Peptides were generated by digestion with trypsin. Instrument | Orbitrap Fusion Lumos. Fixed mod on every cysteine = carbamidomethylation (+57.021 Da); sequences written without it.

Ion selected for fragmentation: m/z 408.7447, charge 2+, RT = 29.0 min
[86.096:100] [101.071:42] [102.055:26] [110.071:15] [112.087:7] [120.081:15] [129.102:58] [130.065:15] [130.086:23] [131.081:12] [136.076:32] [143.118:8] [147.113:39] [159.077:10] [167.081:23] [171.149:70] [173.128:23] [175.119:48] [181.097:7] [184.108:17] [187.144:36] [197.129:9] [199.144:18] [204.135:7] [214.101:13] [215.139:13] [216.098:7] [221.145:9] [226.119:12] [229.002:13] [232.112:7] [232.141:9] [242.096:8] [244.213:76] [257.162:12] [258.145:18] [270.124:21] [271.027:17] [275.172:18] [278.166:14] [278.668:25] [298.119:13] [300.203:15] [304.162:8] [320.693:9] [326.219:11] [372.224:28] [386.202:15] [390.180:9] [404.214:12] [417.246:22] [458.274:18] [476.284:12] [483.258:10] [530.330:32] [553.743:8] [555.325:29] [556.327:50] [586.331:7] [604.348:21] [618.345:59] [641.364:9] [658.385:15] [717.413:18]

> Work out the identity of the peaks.
  147.113 y1
  275.172 y2
  404.214 y3
  618.345 y5
  717.413 y6
  199.144 b2
  129.102 y1-H2O
  130.086 y1-NH3
  257.162 y2-H2O
  258.145 y2-NH3
  386.202 y3-H2O
  171.149 a2
  86.096 immonium L/I
  101.071 immonium Q
  102.055 immonium E

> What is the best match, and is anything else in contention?
* VVTLEQK [confident]

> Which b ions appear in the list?
b2.

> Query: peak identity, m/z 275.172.
m/z 275.172 corresponds to y2, i.e. the last 2 residues (QK), charge 1+.